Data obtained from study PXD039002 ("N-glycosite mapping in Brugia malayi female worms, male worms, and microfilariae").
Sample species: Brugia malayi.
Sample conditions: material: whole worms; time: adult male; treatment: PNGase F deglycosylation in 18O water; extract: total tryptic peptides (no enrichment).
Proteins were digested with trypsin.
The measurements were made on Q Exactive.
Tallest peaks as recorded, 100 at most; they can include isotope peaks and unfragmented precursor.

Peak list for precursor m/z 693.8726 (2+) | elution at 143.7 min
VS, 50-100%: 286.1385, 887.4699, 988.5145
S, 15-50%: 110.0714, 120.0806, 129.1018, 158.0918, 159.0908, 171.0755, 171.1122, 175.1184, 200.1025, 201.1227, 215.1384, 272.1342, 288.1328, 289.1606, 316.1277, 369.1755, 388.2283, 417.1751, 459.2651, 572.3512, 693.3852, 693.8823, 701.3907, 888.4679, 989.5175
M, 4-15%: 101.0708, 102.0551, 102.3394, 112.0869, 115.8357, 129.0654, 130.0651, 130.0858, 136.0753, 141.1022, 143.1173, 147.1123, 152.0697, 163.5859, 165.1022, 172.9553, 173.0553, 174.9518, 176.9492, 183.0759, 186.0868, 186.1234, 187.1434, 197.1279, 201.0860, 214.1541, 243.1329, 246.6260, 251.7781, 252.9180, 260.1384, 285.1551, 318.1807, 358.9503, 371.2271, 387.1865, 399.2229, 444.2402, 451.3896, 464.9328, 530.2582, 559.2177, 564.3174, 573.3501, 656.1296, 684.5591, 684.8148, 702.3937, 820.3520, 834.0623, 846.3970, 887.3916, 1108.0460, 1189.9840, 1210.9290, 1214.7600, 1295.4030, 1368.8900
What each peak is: y1 at 175.1184; y2 at 289.1606; y3 at 388.2283; y4 at 459.2651; y5 at 572.3512; y6 at 701.3907; y7 at 887.4699; y7++ at 444.2402; y8 at 988.5145; b2 at 171.1122; b3 at 286.1385; b4 at 399.2229; y1-NH3 at 158.0918; y2-NH3 at 272.1342; a2 at 143.1173; a4 at 371.2271; internal-GD at 173.0553; internal-IT-CO at 187.1434; internal-IT-H2O at 197.1279; internal-IT at 215.1384; internal-EI at 243.1329; internal-TW-CO at 260.1384; internal-AVN at 285.1551; internal-TW at 288.1328; internal-WE at 316.1277; internal-GDIT at 387.1865; internal-TWE at 417.1751; internal-ITWE at 530.2582; E immonium at 102.0551; R-NH3 immonium at 112.0869; W immonium at 159.0908; y5 iso1 at 573.3501; y6 iso1 at 702.3937; y7 iso1 at 888.4679; y8 iso1 at 989.5175
First choice: LGDITWEIAVNR
Confidence: 0.99
PTMs: none
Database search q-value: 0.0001
From protein: UNC-52/Perlecan, putative (Bm8494, A0A4E9FES7)
Precursor neutral mass: 1385.731 Da
Residues the ladder does not order: L1-G2